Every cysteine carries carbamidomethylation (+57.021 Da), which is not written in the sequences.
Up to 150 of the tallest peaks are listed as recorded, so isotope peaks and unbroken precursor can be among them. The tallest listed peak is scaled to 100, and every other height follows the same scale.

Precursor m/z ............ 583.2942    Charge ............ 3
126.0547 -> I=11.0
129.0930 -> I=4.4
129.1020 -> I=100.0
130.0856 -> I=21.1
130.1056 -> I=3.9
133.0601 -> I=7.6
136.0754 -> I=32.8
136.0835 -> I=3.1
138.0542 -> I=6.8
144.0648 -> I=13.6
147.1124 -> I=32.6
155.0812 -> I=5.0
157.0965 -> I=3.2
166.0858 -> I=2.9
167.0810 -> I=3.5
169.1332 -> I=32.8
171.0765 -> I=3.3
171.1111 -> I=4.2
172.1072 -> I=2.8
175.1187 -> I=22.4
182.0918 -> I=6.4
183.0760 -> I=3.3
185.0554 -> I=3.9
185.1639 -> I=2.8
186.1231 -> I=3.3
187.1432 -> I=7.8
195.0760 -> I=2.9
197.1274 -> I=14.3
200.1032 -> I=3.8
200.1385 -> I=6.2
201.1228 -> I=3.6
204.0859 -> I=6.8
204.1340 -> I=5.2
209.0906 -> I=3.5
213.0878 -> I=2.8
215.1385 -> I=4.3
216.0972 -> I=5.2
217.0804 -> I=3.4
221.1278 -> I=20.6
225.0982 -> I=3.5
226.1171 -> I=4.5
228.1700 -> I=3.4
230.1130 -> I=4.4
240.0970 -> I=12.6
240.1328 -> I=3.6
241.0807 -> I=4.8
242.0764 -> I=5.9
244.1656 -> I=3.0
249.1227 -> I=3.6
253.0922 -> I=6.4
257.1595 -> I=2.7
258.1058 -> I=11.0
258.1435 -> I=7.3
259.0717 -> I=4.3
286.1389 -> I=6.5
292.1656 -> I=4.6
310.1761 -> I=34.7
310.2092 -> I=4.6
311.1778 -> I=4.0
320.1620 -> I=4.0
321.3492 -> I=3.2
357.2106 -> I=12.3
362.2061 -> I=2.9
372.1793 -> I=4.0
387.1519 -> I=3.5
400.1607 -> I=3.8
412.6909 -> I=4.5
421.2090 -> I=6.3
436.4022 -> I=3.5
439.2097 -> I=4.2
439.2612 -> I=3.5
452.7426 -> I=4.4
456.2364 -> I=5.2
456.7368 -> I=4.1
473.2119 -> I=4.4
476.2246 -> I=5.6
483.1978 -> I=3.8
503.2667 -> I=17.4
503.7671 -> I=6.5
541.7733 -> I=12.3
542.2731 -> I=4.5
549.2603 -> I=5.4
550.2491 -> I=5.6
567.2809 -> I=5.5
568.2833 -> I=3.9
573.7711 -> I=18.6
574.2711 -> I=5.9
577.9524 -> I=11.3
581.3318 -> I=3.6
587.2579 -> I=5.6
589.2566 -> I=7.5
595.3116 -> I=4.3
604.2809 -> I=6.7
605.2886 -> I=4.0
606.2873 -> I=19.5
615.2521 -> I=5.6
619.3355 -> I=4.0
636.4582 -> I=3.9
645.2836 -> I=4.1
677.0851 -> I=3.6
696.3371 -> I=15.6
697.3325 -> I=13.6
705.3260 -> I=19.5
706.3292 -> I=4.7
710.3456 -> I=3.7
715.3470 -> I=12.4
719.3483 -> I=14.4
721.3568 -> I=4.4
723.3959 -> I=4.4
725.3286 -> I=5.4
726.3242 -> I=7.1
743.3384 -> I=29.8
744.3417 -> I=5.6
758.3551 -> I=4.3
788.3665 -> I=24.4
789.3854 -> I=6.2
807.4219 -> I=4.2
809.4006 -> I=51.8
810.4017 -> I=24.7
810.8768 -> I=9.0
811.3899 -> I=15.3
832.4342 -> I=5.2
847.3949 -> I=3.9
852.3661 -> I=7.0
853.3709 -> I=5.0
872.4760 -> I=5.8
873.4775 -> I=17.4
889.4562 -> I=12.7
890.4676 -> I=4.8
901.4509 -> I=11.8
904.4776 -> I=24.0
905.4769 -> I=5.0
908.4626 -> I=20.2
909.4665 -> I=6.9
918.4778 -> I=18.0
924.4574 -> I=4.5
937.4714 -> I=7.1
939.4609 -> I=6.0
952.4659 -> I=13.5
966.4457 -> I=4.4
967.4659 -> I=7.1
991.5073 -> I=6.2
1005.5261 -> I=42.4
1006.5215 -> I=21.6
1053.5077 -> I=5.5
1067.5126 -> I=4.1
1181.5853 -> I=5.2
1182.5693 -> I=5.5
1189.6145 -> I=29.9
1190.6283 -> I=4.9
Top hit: KNTFDHPVLEQEYK
ID confidence: almost certain, 99%
Could also be: none found
Monoisotopic mass: 1746.8577 Da; Intensity explained: 41%; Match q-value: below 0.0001; Taxon: Mytilus edulis; Order not shown by the fragments: K1-D5, L9-E10
Fragment assignments: 147.1124 = y1 | 310.1761 = y2 | 439.2097 = y3 | 567.2809 = y4 | 809.4006 = y6 | 908.4626 = y7 | 1005.5261 = y8 | 503.2667 = y8^2+ | 606.2873 = b5 | 743.3384 = b6 | 372.1793 = b6^2+ | 939.4609 = b8 | 1181.5853 = b10 | 129.1020 = y1-H2O | 130.0856 = y1-NH3 | 292.1656 = y2-H2O | 421.2090 = y3-H2O | 549.2603 = y4-H2O | 550.2491 = y4-NH3 | 226.1171 = b2-NH3 | 589.2566 = b5-NH3 | 725.3286 = b6-H2O | 726.3242 = b6-NH3 | 715.3470 = a6 | 310.2092 = PVL internal | 387.1519 = EQE internal | 400.1607 = FDH internal | 136.0754 = immonium Y | 130.1056 = y1-H2O 13C | 311.1778 = y2 13C | 503.7671 = y8^2+ 13C | 568.2833 = y4 13C | 744.3417 = b6 13C | 810.4017 = y6 13C | 909.4665 = y7 13C | 1006.5215 = y8 13C

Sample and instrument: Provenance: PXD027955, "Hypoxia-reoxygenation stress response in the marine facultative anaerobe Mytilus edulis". This one is from Mytilus edulis. Experimental condition: material: digestive gland mitochondria; extract: phosphoprotein enrichment; treatment: normoxic control. The protein sample was treated with trypsin for digestion. The data come from Q Exactive.